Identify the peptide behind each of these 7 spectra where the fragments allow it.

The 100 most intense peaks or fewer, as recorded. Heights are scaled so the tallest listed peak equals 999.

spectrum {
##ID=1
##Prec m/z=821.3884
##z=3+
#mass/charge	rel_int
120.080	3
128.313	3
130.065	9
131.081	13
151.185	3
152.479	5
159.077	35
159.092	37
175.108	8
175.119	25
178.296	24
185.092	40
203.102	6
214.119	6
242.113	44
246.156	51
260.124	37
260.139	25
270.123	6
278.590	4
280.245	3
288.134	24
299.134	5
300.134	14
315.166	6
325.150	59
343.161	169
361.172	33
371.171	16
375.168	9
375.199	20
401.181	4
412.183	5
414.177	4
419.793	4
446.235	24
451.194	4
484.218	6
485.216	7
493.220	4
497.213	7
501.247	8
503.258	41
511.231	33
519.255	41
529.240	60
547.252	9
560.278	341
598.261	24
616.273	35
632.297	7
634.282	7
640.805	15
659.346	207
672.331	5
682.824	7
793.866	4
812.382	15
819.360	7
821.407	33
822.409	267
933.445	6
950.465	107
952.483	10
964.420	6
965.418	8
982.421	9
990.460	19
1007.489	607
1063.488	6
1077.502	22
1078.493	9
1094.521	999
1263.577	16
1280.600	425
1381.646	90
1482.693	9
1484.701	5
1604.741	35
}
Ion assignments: y1 +R = 175.119 | y4 +QSE = 519.255 | y8 = 950.465 | y9 +G = 1007.489 | y13 = 1482.693 | y4-18 = 501.247 | y6-17 = 672.331 | y8-17 = 933.445 | y9-17 = 990.460 | y19-17(2+) = 1063.488 | Imm-F = 120.080
Proposed peptide: GLFDAVDLFC(cam)ESVGFNVAQSER isolated at M+2 (uncertain)
Observed mass: 2461.143 Da (M+2 peak)

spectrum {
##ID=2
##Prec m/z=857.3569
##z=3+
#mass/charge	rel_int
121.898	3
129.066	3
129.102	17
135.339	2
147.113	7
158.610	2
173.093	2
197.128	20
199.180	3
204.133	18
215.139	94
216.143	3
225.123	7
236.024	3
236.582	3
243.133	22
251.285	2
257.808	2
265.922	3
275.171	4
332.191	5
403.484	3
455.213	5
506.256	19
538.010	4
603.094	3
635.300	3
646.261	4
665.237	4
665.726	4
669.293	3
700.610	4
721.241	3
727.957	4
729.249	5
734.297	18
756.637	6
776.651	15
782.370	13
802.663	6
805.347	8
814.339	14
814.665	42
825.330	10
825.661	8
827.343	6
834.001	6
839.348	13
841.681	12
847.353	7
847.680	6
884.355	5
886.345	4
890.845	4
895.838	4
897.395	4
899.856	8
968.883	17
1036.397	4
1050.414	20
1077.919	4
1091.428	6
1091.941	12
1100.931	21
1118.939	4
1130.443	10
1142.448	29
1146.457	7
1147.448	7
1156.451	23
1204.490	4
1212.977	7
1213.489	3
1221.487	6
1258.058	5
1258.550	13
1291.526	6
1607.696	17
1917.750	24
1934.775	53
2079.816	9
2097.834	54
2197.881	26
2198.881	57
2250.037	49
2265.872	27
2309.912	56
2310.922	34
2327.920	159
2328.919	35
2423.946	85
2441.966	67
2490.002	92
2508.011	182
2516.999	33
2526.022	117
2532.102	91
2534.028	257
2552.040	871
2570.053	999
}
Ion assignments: y1 +K = 147.113 | y2 +G = 204.133 | y4 +AG = 332.191 | y20 = 2198.881 | y23 +GAD = 2441.966 | y23(2+) = 1221.487 | y23(3+) = 814.665 | b21 = 2309.912 | b23 +GG = 2423.946 | y1-18 = 129.102 | y20-17(2+) = 1091.428 | y23-17(2+) = 1212.977 | b21-18(2+) = 1146.457 | precursor = 2570.053 | y23-17(2+) iso1 = 1213.489 | b21 iso1 = 2310.922
Proposed peptide: QGADNEAM(ox)DSHNTDSLDARRAGGK + a calcium ion in place of two protons (+37.947 Da) (site open) (outside chance)
Observed mass: 2569.049 Da

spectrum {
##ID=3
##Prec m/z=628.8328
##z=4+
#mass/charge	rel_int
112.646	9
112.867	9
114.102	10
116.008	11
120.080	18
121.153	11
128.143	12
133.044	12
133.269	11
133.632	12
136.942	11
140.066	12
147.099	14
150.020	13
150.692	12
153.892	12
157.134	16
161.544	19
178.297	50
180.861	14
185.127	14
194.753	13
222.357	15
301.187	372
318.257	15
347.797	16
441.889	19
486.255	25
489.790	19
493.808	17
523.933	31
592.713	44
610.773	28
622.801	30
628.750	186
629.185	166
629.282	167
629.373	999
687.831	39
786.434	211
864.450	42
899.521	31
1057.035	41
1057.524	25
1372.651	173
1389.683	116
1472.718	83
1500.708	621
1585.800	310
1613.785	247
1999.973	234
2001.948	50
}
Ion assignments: y3 +PGK = 301.187 | y8 = 786.434 | y9 +L = 899.521 | b2 +AI = 185.127 | b12 = 1372.651 | b13 +Q = 1500.708 | b14 +I = 1613.785 | b18 = 1999.973 | a2 = 157.134 | a13 = 1472.718 | a14 = 1585.800
Proposed peptide: AIQQQIENPLAQQILSGELVPGK plus a calcium ion in place of two protons (+37.947 Da), site not determined (uncertain)
Observed mass: 2511.302 Da

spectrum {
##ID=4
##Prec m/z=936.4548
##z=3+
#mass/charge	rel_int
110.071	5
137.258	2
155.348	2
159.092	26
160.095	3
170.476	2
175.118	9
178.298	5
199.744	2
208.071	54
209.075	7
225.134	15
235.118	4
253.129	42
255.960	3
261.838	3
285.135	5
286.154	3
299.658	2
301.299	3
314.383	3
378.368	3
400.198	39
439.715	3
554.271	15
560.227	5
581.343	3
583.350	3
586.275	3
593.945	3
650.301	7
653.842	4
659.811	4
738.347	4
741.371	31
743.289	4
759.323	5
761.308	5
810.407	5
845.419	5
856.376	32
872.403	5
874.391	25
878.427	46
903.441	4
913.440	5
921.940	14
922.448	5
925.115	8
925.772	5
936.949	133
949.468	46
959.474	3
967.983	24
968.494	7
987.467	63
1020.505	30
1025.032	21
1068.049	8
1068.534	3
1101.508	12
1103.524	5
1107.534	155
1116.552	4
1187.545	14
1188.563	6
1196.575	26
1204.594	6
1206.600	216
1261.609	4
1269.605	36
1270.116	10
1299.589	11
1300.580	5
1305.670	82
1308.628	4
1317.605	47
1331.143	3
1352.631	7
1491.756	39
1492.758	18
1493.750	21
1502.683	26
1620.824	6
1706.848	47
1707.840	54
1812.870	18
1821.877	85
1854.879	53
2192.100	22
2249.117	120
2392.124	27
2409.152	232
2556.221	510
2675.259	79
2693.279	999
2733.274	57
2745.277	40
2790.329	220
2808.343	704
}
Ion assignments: none
Proposed peptide: unidentified
Observed mass: 2806.343 Da

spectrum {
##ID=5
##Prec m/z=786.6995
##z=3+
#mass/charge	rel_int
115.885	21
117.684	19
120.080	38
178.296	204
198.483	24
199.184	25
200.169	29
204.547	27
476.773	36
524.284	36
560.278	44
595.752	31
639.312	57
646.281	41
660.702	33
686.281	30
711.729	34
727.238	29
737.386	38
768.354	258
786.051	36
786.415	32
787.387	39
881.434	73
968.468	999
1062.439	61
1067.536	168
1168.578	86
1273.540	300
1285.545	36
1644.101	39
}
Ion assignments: y4 = 524.284 | y5 +D = 639.312 | y6 +E = 768.354 | y7 +L = 881.434 | y8 +S = 968.468 | y9 +V = 1067.536 | y10 +T = 1168.578 | b10 = 1062.439 | b11(2+) +Q = 595.752 | b12(2+) +T = 646.281 | b12-18 = 1273.540 | Imm-F = 120.080
Proposed peptide: (cam)-FASTHTDSSAQTVSLEDYVSR (outside chance); else FASTH(cam)TDSSAQTVSLEDYVSR (outside chance)
Localization is not certain.
Observed mass: 2357.077 Da

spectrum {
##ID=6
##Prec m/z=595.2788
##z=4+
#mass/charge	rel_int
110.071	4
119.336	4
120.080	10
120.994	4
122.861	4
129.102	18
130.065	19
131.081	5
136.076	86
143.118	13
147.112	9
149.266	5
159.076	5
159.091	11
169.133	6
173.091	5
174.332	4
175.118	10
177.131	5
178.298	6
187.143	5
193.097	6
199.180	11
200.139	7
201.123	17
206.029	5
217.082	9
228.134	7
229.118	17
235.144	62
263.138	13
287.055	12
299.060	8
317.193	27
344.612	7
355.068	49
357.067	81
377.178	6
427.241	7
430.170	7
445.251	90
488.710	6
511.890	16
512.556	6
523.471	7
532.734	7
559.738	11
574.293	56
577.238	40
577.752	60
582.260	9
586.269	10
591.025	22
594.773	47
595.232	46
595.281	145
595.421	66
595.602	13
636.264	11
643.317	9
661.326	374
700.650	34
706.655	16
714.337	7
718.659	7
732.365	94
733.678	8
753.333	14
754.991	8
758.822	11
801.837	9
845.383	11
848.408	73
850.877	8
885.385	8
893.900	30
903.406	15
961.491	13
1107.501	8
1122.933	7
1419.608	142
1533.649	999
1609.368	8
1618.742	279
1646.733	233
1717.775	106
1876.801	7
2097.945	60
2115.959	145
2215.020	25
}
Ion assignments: y1 +R = 175.118 | y3 +AA = 317.193 | y4 +Q = 445.251 | y5 +E = 574.293 | y6 +S = 661.326 | y7 +A = 732.365 | y19 = 2115.959 | y20 +V = 2215.020 | b2 +YV = 263.138 | b12 = 1419.608 | b13 +N = 1533.649 | b14 +L = 1646.733 | b15 +A = 1717.775 | y4-18 = 427.241 | y6-18 = 643.317 | y19-18 = 2097.945 | a2 = 235.144 | a14 = 1618.742 | precursor-17(4+) = 591.025 | precursor(4+) = 595.281 | internal-AS-28 = 131.081 | internal-AS = 159.076 | internal-QV-28 = 200.139 | internal-VE-28 = 201.123 | internal-SE = 217.082 | internal-QV = 228.134 | internal-VE = 229.118 | Imm-Y = 136.076
Proposed peptide: YVESQVYQGVVENLASEQAAR, carrying a calcium ion in place of two protons (+37.947 Da) at an undetermined site (probable)
Observed mass: 2377.086 Da

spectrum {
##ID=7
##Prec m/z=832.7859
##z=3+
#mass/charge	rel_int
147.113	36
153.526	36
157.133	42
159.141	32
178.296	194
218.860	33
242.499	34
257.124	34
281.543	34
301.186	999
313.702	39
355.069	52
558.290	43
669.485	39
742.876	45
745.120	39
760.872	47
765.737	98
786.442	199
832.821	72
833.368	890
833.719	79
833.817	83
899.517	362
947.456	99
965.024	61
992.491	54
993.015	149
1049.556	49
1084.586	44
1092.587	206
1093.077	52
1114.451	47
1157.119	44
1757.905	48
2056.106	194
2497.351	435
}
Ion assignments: y1 +K = 147.113 | y3 +PG = 301.186 | y8 = 786.442 | y9 +L = 899.517 | y19 = 2056.106 | y20(2+) +Q = 1092.587 | b8 = 947.456 | a2 = 157.133 | internal-QQ = 257.124
Proposed peptide: AIQQQIENPLAQQILSGELVPGK with a sodium ion in place of a proton (+21.982 Da); the site is not settled (uncertain)
Observed mass: 2495.336 Da

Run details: Protein cleavage by trypsin. Acquisition was done on Orbitrap Fusion Lumos. Charge deconvolution was applied to those fragments whose charge was readable.